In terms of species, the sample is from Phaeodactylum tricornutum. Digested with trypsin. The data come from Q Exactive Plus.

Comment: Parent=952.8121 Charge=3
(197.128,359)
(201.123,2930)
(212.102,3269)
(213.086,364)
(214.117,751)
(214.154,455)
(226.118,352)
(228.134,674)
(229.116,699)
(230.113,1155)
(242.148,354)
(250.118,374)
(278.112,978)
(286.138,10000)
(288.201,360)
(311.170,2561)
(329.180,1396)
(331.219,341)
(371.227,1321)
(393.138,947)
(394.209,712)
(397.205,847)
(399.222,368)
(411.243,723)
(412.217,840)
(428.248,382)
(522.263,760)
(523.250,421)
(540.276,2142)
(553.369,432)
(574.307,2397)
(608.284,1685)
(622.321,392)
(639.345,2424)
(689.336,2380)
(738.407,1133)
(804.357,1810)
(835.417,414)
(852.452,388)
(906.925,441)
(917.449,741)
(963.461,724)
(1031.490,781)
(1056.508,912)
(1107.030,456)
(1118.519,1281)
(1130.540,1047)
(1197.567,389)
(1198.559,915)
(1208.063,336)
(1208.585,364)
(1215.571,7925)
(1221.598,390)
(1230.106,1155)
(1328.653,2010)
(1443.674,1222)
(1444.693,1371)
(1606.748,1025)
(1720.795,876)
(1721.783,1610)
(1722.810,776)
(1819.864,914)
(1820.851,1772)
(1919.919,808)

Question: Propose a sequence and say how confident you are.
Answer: GLDIPNVTQVVNYDLPSNIDDYVHR - 99%

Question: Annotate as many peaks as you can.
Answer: y(3)+ = 411.243, y(4)+ = 574.307, y(5)+ = 689.336, y(6)+ = 804.357, y(7)+ = 917.449, y(8)+ = 1031.490, y(9)+ = 1118.519, y(10)+ = 1215.571, y(10)++ = 608.284, y(11)+ = 1328.653, y(12)+ = 1443.674, y(13)+ = 1606.748, y(14)+ = 1720.795, y(15)+ = 1819.864, b(3)+ = 286.138, b(4)+ = 399.222, y(10)-H2O+ = 1197.567, y(10)-NH3+ = 1198.559, a(4)+ = 371.227, VT internal = 201.123, PN internal = 212.102, NV internal = 214.117, QV internal = 228.134, LD internal = 229.116, TQ internal = 230.113, NY-CO internal = 250.118, NY internal = 278.112, PNV internal = 311.170, VTQ internal = 329.180, NYD internal = 393.138, PNVT internal = 412.217, VTQV internal = 428.248, PNVTQ internal = 540.276, PNVTQV internal = 639.345